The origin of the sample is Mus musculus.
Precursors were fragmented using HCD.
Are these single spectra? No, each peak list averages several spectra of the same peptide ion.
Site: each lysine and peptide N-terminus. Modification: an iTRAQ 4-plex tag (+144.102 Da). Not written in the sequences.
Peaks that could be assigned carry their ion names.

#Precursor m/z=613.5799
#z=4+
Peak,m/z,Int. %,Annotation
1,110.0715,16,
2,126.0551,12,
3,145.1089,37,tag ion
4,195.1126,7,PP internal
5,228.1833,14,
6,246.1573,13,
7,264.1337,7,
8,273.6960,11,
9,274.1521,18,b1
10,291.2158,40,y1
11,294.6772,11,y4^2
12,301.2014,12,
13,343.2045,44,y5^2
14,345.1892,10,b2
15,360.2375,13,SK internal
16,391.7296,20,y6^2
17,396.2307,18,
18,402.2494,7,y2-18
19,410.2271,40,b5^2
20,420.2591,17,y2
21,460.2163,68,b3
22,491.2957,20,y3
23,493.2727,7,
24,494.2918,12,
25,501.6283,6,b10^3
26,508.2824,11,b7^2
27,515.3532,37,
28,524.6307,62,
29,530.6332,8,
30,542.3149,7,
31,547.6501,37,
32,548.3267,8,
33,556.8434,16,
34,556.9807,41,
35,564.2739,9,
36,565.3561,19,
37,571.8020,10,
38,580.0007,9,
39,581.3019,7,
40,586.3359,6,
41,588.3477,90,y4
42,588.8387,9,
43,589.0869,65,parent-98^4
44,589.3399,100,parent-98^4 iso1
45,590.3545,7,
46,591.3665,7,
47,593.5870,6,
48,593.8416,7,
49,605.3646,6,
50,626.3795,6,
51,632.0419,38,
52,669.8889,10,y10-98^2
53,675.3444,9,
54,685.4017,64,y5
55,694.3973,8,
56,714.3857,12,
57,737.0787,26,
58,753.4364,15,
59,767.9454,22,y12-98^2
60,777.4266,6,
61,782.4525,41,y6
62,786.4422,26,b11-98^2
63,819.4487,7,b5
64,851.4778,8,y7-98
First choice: EADSKPVSQKS(ph)PPPAEK, probability 80% / EADSKPVS(ph)QKSPPPAEK, probability 15%
The site of the modification is ambiguous.
Organism: Mus musculus